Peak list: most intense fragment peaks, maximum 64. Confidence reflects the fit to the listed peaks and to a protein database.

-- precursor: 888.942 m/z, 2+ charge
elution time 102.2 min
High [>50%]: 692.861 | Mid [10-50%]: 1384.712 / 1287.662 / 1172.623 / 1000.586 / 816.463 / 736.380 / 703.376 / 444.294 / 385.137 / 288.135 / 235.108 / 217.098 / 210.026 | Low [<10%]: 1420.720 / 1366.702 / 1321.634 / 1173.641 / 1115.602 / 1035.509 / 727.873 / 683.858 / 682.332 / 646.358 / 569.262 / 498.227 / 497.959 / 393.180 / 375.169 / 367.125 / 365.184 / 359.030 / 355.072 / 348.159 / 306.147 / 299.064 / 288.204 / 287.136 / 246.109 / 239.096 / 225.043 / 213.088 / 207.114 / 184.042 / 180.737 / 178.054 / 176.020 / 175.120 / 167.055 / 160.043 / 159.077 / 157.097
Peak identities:
| m/z | ion |
|---|---|
| 692.861 | y(14)^2 |
| 1384.712 | y(14) |
| 703.376 | y(7) |
| 444.294 | y(4) |
| 288.135 | b(3)-H2O |
| 816.463 | y(8) |
| 1287.662 | y(13) |
| 235.108 | b(2) |
| 1000.586 | y(10) |
| 385.137 | int PN[Deamidated]GD |
| 736.380 | y(15)^2 |
| 1172.623 | y(12) |
| 217.098 | b(2)-H2O |
| 393.180 | b(4) |
| 306.147 | b(3) |
| 175.120 | y(1) |
| 375.169 | b(4)-H2O |
| 207.114 | a(2) |
| 1366.702 | y(14)-H2O |
| 365.184 | a(4) |
| 683.858 | y(14)-H2O^2 |
| 569.262 | int PN[Deamidated]GDIA |
| 159.077 | int SA |
| 646.358 | y(6) |
| 157.097 | int GV |
| 727.873 | y(15)-NH3^2 |
| 288.204 | y(2) |
| 1115.602 | y(11) |
| 246.109 | int SAS |
| 213.088 | int PN[Deamidated] |
Candidates: {"FSASPN[Deamidated]GDIALGSDGVLR": "99%"}
Molecular formula: C76H121N21O28
Theoretical neutral mass: 1775.8690 Da
Cleavages seen: 13 of 17
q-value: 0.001
Neutral mass: 1775.869 Da
Residues whose order the peaks leave open: F1-S2, I9-A10, S13-D14, G15-V16

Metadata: Digestion enzyme: trypsin. Spectrometer: Q Exactive.